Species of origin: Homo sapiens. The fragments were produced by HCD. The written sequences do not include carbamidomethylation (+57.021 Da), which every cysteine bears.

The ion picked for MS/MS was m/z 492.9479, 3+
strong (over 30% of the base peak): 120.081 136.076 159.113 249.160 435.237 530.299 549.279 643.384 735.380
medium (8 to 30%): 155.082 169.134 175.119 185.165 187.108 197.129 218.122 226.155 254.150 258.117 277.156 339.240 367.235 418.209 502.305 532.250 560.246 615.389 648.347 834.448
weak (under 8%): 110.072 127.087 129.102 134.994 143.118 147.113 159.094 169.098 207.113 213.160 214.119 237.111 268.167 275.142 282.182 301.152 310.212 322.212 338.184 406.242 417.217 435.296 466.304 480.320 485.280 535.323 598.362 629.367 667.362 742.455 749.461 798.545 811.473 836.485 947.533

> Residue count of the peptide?
13 amino acid residues.

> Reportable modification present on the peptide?
No.

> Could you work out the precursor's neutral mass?
M = (m/z − 1.00728) × 3 = 1475.822 Da.

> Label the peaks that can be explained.
int(GP-CO) at 127.087 | imm(Y) at 136.076 | int(GP) at 155.082 | int(VS-CO) at 159.113 | int(VS-H2O) at 169.098 | int(PV-CO) at 169.134 | y1 at 175.119 | int(VL-CO) at 185.165 | int(VS) at 187.108 | int(PV) at 197.129 | int(VL) at 213.160 | int(VN) at 214.119 | y3 2+ at 218.122 | a2 at 249.160 | int(GPV) at 254.150 | int(IGP) at 268.167 | y4 2+ at 275.142 | b2 at 277.156 | int(SVN) at 301.152 | int(PVL) at 310.212 | y2 at 338.184 | int(IGPV) at 367.235 | y3-NH3 at 418.209 | y3 at 435.237 | a5 at 502.305 | b5 at 530.299 | y4-NH3 at 532.250 | y4 at 549.279 | a6 at 615.389 | b6 at 643.384 | y5 at 648.347 | y6 at 735.380 | b7 at 742.455 | b8-H2O at 811.473 | y7 at 834.448 | y8 at 947.533

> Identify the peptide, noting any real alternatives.
1. YIGPVLVSVNPYR, probability 99%